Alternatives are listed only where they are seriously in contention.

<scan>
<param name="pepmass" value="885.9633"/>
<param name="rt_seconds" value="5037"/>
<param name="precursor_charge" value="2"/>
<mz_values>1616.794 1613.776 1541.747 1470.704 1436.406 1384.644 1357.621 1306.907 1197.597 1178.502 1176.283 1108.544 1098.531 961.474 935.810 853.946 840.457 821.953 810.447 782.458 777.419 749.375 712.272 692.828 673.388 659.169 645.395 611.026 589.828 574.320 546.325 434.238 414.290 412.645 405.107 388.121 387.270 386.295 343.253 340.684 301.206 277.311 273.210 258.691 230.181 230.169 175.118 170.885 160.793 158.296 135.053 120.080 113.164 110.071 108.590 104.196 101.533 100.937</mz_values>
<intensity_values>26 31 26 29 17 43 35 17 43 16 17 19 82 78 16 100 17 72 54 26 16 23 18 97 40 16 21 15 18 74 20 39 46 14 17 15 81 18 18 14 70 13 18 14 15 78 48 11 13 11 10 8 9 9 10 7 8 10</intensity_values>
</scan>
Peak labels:
* 175.118 = y1 +R
* 387.270 = y3 +LV
* 961.474 = y8
* 1098.531 = y9 +H
* 1197.597 = y10 +V
* 1357.621 = y11 +C(cam)
* 1470.704 = y12 +L
* 301.206 = b1 +(tmt)-A
* 414.290 = b2 +L
* 574.320 = b3 +C(cam)
* 673.388 = b4 +V
* 810.447 = b5 +H
* 434.238 = b6 2+ +G
* 1384.644 = b10
* 692.828 = b10 2+
* 749.375 = b11 2+ +L
* 273.210 = a1
* 386.295 = a2
* 546.325 = a3
* 645.395 = a4
* 405.107 = internal C(cam)ED
* 110.071 = Imm-H
* 230.169 = cleaved tag
Likeliest peptide: (tmt)-ALC(cam)VHGIC(cam)EDLVR
Match confidence: 99%
PTMs: a TMT 6/10/11-plex tag on the N-terminus, carbamidomethylation on C3 and carbamidomethylation on C8
Elemental formula: C72[13C]4H128N21[15N]O22S2
Error: +0.1 ppm
Share of listed intensity explained: 61%
Cleavages seen: 9 of 12
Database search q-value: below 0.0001
From protein: Cubilin (CUBN, A0ABI7YTC7)
Protein's organism: Felis catus
Measured neutral mass: 1769.912 Da
Stretches of unproven order: I7-D10

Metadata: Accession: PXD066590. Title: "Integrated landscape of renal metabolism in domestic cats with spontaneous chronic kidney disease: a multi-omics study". Organism of origin: Felis catus. Digested with trypsin. Instrument of acquisition: Orbitrap Fusion Lumos.